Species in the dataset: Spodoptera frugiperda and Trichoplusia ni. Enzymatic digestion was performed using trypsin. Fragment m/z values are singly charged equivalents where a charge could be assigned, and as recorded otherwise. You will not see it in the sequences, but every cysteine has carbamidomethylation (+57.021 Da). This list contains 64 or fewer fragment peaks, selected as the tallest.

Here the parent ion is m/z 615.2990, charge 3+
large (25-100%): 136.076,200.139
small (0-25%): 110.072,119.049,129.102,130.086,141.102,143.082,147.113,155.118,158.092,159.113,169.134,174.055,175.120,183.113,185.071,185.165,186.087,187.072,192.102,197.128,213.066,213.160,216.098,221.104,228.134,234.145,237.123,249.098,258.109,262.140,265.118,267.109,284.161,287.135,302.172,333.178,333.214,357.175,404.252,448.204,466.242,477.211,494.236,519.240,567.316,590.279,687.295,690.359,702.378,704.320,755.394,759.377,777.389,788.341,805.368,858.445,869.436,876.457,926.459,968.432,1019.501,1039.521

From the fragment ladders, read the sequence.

Precursor: m/z 615.2990; charge: 3+; neutral mass: 1842.875 Da.

Take water plus a proton (19.018) as the start and read the y series from the C-terminus:
y1 147.113: +128.095 = K
y2 262.140: +115.027 = D
y3 333.178: +71.038 = A
y4 448.204: +115.026 = D
y5 519.240: +71.036 = A
y6 590.279: +71.039 = A
y7 704.320: +114.041 = N
y8 805.368: +101.048 = T
y9 968.432: +163.064 = Y
Last y ion to MH+: 875.45 = a stretch of undetermined residues

Take a proton (1.007) as the start and read the b series from the N-terminus:
b2 228.134: +227.127 = a gap consistent with A + R, or L/I + N, or Q + V
b3 357.175: +129.041 = E
b4 494.236: +137.061 = H
b6 690.359: +196.123 = a gap consistent with P + V
b7 777.389: +87.030 = S
b8 876.457: +99.068 = V
b9 1039.521: +163.064 = Y

From these steps alone: [gap 227.127]EH[gap 196.123]SVYTNAADADK.

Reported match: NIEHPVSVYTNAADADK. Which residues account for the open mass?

NI accounts for the 227.127 gap (calc. 227.127).
PV accounts for the 196.123 gap (calc. 196.121).
The peptide's calculated mass is 1842.875 Da.

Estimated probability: 99%
What each peak is: imm. H at 110.072; y1-H2O at 129.102; y1-NH3 at 130.086; imm. Y at 136.076; int AA at 143.082; y1 at 147.113; int NA-CO at 158.092; int PV-CO at 169.134; int NA at 186.087; int AD at 187.072; int PV at 197.128; a2 at 200.139; int TN at 216.098; b2 at 228.134; int YT-CO at 237.123; int EH-H2O at 249.098; int AAD at 258.109; y2 at 262.140; int YT at 265.118; int EH at 267.109; int PVS at 284.161; int TNA at 287.135; y3 at 333.178; b3 at 357.175; y4 at 448.204; a4 at 466.242; b4-NH3 at 477.211; b4 at 494.236; y5 at 519.240; y6 at 590.279; y7-NH3 at 687.295; b6 at 690.359; y7 at 704.320; b7-H2O at 759.377; b7 at 777.389; y8-NH3 at 788.341; y8 at 805.368; b8-H2O at 858.445; b8 at 876.457; y9 at 968.432; b9 at 1039.521